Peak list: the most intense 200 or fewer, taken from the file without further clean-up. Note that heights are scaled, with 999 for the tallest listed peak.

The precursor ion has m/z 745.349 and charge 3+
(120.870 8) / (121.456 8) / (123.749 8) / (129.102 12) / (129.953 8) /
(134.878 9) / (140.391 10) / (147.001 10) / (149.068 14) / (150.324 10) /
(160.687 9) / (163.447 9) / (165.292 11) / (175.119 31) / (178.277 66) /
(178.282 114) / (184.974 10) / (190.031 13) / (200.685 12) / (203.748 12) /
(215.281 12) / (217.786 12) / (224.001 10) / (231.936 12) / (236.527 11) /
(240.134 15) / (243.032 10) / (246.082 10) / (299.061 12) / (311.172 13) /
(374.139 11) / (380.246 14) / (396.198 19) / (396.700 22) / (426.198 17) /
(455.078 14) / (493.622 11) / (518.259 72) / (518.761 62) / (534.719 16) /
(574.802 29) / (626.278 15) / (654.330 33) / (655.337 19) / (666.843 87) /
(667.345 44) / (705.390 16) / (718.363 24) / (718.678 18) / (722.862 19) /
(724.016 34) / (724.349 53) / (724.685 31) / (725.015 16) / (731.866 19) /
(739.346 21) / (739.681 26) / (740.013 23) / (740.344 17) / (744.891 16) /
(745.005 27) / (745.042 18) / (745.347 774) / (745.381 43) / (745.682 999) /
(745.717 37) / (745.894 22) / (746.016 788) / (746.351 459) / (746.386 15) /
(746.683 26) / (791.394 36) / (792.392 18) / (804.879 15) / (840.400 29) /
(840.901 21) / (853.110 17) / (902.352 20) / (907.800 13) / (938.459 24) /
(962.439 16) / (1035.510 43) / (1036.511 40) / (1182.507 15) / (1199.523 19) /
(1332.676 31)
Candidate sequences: {"[Gln->pyro-Glu]-QKADEAM[Oxidation]EPSLPFHENVHR": "99%"}
Modified residues: cyclisation to pyroglutamate on the N-terminus and oxidation on M7; Explained intensity: 83%; Bonds covered: 12 of 18; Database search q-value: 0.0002; Source protein: Uncharacterized HTH-type transcriptional regulator YhgD (yhgD, P32398); Residues: 65-83; Observed mass: 2233.025 Da
Peak assignments: 175.119 y1; 654.330 y5; 791.394 y6; 396.198 y6++; 938.459 y7; 1035.510 y8; 518.259 y8++; 574.802 y9++; 1332.676 y11; 666.843 y11++; 804.879 y13++; 840.400 y14++; 962.439 y16++; 240.134 b2; 311.172 b3; 426.198 b4; 626.278 b6; 902.352 b8; 1199.523 b11; 534.719 b10-H2O++; 1182.507 b11-NH3; 724.016 precursor-CH4SO+++; 739.346 precursor-H2O+++; 745.347 precursor+++; 374.139 int. M[Oxidation]EP; 518.761 y8++ iso1; 655.337 y5 iso1; 667.345 y11++ iso1; 724.349 precursor-CH4SO+++ iso1; 724.685 precursor-CH4SO+++ iso2; 725.015 precursor-CH4SO+++ iso3; 739.681 precursor-H2O+++ iso1; 740.013 precursor-H2O+++ iso2; 740.344 precursor-H2O+++ iso3; 745.682 precursor+++ iso1; 746.016 precursor+++ iso2; 746.351 precursor+++ iso3; 792.392 y6 iso1; 840.901 y14++ iso1; 1036.511 y8 iso1

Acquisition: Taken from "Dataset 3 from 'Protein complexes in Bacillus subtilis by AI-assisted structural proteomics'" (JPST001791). Sample: Bacillus subtilis subsp. subtilis str. 168. Recorded for this sample: strain: 168; material: cells, soluble proteome; treatment: in-cell crosslinking with DSSO; extract: crosslinked peptides enriched by cation exchange and size exclusion chromatography. Proteins were subjected to digestion with trypsin. Tandem mass spectra were obtained on Orbitrap Fusion Lumos.